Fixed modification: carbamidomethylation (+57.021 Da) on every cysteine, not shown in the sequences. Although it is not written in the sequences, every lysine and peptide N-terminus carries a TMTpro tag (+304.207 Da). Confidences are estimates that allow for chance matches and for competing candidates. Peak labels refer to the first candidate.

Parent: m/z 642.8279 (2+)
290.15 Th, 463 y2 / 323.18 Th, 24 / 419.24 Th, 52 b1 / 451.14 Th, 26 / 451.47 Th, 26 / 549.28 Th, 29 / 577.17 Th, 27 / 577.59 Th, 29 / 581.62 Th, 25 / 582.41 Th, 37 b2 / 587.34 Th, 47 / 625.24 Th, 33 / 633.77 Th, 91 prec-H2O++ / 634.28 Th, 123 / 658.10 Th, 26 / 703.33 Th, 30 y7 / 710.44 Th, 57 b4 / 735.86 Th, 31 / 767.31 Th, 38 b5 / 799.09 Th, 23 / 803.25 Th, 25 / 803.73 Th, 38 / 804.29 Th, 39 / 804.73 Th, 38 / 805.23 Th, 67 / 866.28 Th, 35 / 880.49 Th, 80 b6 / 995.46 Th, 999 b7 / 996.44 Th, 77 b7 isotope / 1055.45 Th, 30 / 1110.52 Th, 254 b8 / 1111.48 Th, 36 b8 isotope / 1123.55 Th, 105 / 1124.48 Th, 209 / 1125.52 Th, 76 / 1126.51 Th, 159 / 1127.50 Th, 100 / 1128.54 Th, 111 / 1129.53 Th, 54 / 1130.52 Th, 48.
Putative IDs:
- NYGAGIDDR | near certain
Modified residues: only the fixed ones; Precursor mass error: -1.4 ppm; Explained intensity: 58%; Backbone bonds with an ion: 7 of 8; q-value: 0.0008

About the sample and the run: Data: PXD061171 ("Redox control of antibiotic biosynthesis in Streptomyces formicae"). Source organism: Streptomyces formicae. Sample conditions: material: whole-cell biomass; medium: SFM agar; time: 5 days growth. Digestion: trypsin. Spectra were acquired by CID fragmentation; the instrument was Orbitrap Eclipse. The fragment scans are low resolution (about ±0.5 m/z).